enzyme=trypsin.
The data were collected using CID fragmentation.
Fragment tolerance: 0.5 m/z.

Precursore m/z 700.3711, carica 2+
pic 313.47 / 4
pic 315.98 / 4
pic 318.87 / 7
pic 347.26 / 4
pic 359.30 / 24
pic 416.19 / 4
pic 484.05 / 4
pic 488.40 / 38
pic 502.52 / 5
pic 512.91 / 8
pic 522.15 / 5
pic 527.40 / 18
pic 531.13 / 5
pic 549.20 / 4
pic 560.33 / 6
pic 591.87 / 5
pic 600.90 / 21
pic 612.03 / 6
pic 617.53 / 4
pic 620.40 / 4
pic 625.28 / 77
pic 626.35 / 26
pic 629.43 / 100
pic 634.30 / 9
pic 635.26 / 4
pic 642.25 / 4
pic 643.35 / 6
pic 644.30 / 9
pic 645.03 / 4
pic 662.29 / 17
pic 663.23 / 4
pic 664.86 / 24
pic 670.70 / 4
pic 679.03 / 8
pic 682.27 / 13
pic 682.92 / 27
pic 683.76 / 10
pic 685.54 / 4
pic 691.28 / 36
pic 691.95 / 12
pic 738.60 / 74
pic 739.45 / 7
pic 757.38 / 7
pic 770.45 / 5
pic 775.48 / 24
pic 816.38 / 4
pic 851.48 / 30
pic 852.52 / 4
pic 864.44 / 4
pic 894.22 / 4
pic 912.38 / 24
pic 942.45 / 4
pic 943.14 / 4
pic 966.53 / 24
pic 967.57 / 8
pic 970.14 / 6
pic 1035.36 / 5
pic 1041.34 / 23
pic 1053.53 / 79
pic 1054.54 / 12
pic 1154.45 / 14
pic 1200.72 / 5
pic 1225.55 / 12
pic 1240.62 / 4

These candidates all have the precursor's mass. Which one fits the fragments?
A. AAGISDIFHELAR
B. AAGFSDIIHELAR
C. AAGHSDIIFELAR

Answer: B (AAGFSDIIHELAR).

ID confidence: almost certain, 99%
Annotation:
- 629.43: y11^2
- 1053.53: y9
- 625.28: y5
- 738.60: y6
- 488.40: y4
- 691.28: precursor-18^2
- 851.48: y7
- 626.35: y5 13C
- 775.48: b8
- 664.86: y12^2
- 359.30: y3
- 966.53: y8
- 912.38: b9
- 1041.34: b10
- 600.90: y10^2
- 527.40: y9^2
- 662.29: b7
- 1154.45: b11
- 1054.54: y9 13C
- 1225.55: b12
- 634.30: a7
- 644.30: b7-18
- 967.57: y8 13C
- 757.38: b8-18
- 739.45: y6 13C
- 531.13: b6-18
- 1200.72: y10
- 549.20: b6
- 416.19: b5-18
- 1240.62: y11-17
- 347.26: b4
- 852.52: y7 13C
- 663.23: b7 13C